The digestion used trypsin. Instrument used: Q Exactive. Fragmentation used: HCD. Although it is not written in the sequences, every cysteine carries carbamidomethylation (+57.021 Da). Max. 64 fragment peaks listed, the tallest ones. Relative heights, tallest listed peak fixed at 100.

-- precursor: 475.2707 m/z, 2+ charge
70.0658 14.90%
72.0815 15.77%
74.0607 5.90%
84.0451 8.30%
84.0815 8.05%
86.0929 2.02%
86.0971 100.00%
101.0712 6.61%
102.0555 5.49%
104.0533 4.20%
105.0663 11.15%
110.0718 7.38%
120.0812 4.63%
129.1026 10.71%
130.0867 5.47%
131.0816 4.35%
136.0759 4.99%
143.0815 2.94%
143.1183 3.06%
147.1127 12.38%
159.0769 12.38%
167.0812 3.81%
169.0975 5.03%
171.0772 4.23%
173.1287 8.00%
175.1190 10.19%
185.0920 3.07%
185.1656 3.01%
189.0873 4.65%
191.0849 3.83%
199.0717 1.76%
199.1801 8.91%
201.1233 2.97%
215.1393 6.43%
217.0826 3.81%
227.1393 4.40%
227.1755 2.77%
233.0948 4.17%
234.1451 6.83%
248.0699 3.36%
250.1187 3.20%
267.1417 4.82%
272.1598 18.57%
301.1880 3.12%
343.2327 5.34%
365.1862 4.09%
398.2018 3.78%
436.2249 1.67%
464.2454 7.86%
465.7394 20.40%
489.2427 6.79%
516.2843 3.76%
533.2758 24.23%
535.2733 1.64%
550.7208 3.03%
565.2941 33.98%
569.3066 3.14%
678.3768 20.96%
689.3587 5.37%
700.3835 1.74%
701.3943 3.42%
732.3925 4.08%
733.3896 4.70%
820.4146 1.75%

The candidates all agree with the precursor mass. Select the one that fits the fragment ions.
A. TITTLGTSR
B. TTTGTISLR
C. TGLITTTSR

C - TGLITTTSR.

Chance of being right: 99%
Fragment ions:
86.10 imm(L/I)
565.29 y5
678.38 y6
272.16 b3
159.08 b2
175.12 y1
199.18 int(LI-CO)
464.25 y4
215.14 int(IT)
74.06 a1
189.09 int(TS)
131.08 a2
171.08 int(TS-H2O)
227.18 int(LI)
Probably mixed in: QSSLPAMSK, 2+, precursor 474.75. Ions: y1 147.11, y2 234.15, y3 365.19, y4 436.22, y5 533.28, y7 733.39